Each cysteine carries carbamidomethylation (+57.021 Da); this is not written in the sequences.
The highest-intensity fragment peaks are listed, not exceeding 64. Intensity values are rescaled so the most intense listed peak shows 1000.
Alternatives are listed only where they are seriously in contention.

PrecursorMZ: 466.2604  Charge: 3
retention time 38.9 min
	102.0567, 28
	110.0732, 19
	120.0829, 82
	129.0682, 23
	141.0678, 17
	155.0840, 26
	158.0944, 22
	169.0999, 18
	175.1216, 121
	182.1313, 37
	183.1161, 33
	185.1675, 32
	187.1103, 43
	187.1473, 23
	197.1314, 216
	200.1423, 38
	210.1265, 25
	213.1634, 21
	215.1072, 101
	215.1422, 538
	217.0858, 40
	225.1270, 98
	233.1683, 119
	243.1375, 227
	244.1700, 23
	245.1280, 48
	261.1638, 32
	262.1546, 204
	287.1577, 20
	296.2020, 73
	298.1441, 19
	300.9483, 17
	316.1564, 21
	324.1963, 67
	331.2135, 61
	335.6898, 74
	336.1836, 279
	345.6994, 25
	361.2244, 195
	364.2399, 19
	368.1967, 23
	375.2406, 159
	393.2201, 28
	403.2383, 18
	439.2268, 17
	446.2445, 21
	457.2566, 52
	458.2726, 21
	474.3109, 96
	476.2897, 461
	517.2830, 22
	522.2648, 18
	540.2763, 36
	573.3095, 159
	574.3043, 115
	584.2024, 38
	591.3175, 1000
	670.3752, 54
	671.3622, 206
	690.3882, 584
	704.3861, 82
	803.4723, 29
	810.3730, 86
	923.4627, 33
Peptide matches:
1. IIHDESDLIVSR: high, 90%
Modifications: none
Chemical formula: C60H101N17O21
Calculated mass: 1395.7358 Da
Matched intensity: 13%
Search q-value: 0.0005
Organism: Brochothrix thermosphacta
Neutral mass: 1395.759 Da
Order taken from the database: I1-H3, D4-D7
Peak assignments:
	102.0567, 28 E immonium
	110.0732, 19 H immonium
	120.0829, 82 unknown
	129.0682, 23 unknown
	141.0678, 17 unknown
	155.0840, 26 unknown
	158.0944, 22 y1-NH3
	169.0999, 18 unknown
	175.1216, 121 y1
	182.1313, 37 unknown
	183.1161, 33 unknown
	185.1675, 32 unknown
	187.1103, 43 unknown
	187.1473, 23 unknown
	197.1314, 216 unknown
	200.1423, 38 unknown
	210.1265, 25 unknown
	213.1634, 21 unknown
	215.1072, 101 unknown
	215.1422, 538 unknown
	217.0858, 40 unknown
	225.1270, 98 unknown
	233.1683, 119 unknown
	243.1375, 227 unknown
	244.1700, 23 unknown
	245.1280, 48 y2-NH3
	261.1638, 32 unknown
	262.1546, 204 y2
	287.1577, 20 unknown
	296.2020, 73 unknown
	298.1441, 19 unknown
	300.9483, 17 unknown
	316.1564, 21 unknown
	324.1963, 67 unknown
	331.2135, 61 unknown
	335.6898, 74 unknown
	336.1836, 279 unknown
	345.6994, 25 unknown
	361.2244, 195 y3
	364.2399, 19 b3
	368.1967, 23 unknown
	375.2406, 159 unknown
	393.2201, 28 unknown
	403.2383, 18 unknown
	439.2268, 17 unknown
	446.2445, 21 unknown
	457.2566, 52 unknown
	458.2726, 21 unknown
	474.3109, 96 y4
	476.2897, 461 unknown
	517.2830, 22 unknown
	522.2648, 18 unknown
	540.2763, 36 unknown
	573.3095, 159 unknown
	574.3043, 115 unknown
	584.2024, 38 unknown
	591.3175, 1000 unknown
	670.3752, 54 unknown
	671.3622, 206 unknown
	690.3882, 584 unknown
	704.3861, 82 unknown
	803.4723, 29 unknown
	810.3730, 86 b7
	923.4627, 33 b8
Probable co-eluting peptide: ELVDTLSR, 2+, precursor 466.76. Ions: 243.1375 b2, 375.2406 y3, 476.2897 y4, 591.3175 y5, 690.3882 y6, 803.4723 y7

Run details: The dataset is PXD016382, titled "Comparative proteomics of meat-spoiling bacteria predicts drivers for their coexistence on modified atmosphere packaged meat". The protease here was trypsin. The instrument in this experiment was Q Exactive HF-X; ions were fragmented by HCD.